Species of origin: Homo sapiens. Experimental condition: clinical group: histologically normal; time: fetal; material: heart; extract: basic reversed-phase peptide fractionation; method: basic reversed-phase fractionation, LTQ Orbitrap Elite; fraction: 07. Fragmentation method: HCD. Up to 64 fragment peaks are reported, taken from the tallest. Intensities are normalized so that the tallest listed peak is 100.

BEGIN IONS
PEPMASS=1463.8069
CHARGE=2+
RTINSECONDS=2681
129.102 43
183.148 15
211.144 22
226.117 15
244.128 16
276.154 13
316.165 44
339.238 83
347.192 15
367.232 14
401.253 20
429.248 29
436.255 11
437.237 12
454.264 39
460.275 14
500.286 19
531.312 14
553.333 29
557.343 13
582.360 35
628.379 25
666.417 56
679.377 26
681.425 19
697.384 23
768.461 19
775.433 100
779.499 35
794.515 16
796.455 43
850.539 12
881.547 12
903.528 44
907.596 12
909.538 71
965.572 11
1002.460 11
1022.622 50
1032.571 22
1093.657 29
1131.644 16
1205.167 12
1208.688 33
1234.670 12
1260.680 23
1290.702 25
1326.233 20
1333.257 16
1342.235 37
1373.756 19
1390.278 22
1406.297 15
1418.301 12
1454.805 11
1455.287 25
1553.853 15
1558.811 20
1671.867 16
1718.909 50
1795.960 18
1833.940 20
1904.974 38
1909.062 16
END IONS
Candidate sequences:
1) DKPLKDVIIADC(+57.02)GKIEVEKPFAIAKE (very high, 99%)
PTMs: carbamidomethylation on C12
Monoisotopic mass: 2925.5885 Da
Precursor mass error: +3.7 ppm
Bond coverage: 21 of 25
Source protein: Peptidyl-prolyl cis-trans isomerase B (PPIB, P23284)
Protein positions: 191-216
Organism: Homo sapiens
Precursor neutral mass: 2925.599 Da
Order not fixed by the main ion series: P3-L4, C12-K14, P20-F21
Interpreted peaks: 775.43 y7; 339.24 internal KPL; 909.54 b8; 666.42 internal PLKDVI; 1718.91 y15; 1022.62 b9; 316.17 internal PFA; 903.53 y8; 796.46 b7; 454.26 b4; 1904.97 y17; 1342.24 y24²⁺; 582.36 b5; 1208.69 b11; 429.25 internal PFAI; 553.33 internal PLKDV; 1093.66 b10; 679.38 b6-H2O; 1290.70 b23²⁺; 628.38 internal PFAIAK; 1455.29 precursor-NH3²⁺; 697.38 b6; 1260.68 y11; 1032.57 y9; 211.14 internal PL; 1390.28 b25²⁺; 1833.94 y16; 1326.23 b24²⁺; 768.46 a7; 500.29 internal PFAIA; 1373.76 y12; 1795.96 b16; 244.13 b2; 1131.64 y10; 183.15 internal PL-CO; 1406.30 y25²⁺; 347.19 y3; 226.12 b2-H2O; 531.31 y5; 460.28 y4; 276.15 y2; 881.55 a8; 437.24 b4-NH3; 436.26 b4-H2O; 1454.81 precursor-H2O²⁺